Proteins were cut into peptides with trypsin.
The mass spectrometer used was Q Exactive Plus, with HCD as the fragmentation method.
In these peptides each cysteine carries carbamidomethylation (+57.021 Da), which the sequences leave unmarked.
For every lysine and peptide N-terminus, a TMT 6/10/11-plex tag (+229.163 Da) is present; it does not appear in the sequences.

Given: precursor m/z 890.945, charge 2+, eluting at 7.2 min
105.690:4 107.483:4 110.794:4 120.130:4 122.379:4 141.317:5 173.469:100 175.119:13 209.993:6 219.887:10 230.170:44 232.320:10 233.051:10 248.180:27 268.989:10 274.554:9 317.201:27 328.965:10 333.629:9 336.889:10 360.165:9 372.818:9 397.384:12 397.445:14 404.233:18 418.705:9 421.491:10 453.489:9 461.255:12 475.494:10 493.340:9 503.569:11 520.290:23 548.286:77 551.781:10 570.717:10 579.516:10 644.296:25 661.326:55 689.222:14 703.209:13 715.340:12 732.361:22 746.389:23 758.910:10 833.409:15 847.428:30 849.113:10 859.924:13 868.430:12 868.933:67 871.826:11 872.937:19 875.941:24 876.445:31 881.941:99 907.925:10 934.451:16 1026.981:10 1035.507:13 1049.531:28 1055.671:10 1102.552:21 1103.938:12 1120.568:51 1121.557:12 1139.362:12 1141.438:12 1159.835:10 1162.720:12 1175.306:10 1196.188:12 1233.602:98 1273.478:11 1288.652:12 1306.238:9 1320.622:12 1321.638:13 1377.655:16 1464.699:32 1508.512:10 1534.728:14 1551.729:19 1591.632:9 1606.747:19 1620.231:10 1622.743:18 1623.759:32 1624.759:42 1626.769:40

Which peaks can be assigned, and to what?
175.119 = y_1, 230.170 = cleaved tag, 317.201 = b_1, 404.233 = b_2, 461.255 = b_3, 520.290 = a_4, 548.286 = b_4, 644.296 = y_7-NH3, 661.326 = y_7, 715.340 = y_8-NH3, 732.361 = y_8, 746.389 = b_6, 833.409 = y_9, 847.428 = b_7, 881.941 = precursor-H2O^2, 934.451 = y_10, 1035.507 = y_11, 1049.531 = b_9, 1102.552 = b_10-H2O, 1120.568 = b_10, 1233.602 = y_13, 1288.652 = b_12, 1320.622 = y_14, 1377.655 = y_15, 1464.699 = y_16

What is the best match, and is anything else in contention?
SSGSPTTTTAPASSGSR - 99%

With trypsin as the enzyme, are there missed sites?
None were missed.

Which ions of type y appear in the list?
y1, y7, y8, y9, y10, y11, y13, y14, y15 and y16.

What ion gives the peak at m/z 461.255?
The annotation at m/z 461.255 is b_3, which stands for the first 3 residues (SSG), charge 1+.

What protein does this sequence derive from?
SH3 domain-containing protein (CTHT_0070760, G0SFG8, Chaetomium thermophilum), residues 441 to 457.